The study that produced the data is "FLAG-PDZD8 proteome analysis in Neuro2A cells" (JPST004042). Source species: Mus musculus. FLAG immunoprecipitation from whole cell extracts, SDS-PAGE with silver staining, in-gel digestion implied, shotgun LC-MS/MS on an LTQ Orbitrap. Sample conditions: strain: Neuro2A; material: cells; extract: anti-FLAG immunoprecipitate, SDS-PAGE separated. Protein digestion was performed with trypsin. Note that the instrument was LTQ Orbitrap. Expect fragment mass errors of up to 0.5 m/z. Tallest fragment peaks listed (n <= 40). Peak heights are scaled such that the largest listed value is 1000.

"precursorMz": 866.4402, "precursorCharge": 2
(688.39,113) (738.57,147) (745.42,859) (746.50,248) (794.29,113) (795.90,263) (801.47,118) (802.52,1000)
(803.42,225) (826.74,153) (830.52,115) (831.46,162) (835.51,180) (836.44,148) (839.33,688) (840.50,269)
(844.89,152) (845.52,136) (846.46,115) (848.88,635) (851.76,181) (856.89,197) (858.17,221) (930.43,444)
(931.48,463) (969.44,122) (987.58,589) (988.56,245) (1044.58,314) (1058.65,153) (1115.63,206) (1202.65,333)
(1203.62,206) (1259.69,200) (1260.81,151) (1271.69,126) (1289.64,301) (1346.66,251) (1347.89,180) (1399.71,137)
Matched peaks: no ion series assigned
Call: unknown